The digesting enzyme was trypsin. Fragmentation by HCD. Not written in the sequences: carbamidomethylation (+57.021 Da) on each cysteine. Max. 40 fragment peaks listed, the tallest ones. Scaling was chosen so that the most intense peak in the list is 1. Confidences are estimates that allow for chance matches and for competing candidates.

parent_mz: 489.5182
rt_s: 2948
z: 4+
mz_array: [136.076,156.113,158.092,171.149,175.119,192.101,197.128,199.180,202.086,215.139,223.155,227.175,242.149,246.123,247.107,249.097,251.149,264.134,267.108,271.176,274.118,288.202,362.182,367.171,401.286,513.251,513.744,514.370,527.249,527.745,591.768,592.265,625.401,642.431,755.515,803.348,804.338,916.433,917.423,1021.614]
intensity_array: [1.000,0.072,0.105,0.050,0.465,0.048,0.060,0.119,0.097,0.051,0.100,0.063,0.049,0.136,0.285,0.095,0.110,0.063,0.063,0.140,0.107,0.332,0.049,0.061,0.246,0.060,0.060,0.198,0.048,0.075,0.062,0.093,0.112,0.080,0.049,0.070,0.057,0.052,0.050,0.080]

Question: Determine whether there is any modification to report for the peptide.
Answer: No reportable modification.

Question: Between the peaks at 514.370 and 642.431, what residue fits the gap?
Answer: The gap equals 128.061 and corresponds to glutamine (Q), which has a residue mass of 128.059.

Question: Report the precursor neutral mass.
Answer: That works out to 1954.044 Da: (m/z − 1.00728) × 4.

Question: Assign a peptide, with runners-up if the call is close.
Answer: QYYTQHIHELQLLLR [99%]

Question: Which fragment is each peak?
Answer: 136.076 -> imm Y, 158.092 -> y1-NH3, 175.119 -> y1, 199.180 -> LL-CO internal, 223.155 -> HI-CO internal, 227.175 -> LL internal, 242.149 -> LQ internal, 249.097 -> HE-H2O internal, 251.149 -> HI internal, 264.134 -> a2, 267.108 -> HE internal, 271.176 -> y2-NH3, 274.118 -> b2-H2O, 288.202 -> y2, 367.171 -> TQH internal, 401.286 -> y3, 514.370 -> y4, 527.249 -> b8-H2O++, 527.745 -> b8-NH3++, 591.768 -> b9-H2O++, 592.265 -> b9-NH3++, 625.401 -> y5-NH3, 642.431 -> y5, 755.515 -> y6, 803.348 -> b6-H2O, 916.433 -> b7-H2O, 1021.614 -> y8

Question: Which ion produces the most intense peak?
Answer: The ion imm Y accounts for m/z 136.076: the immonium ion of tyrosine.

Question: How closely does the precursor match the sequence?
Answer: +0.6 ppm, based on a calculated m/z of 489.5179.

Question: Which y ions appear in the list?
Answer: y1, y2, y3, y4, y5, y6 and y8.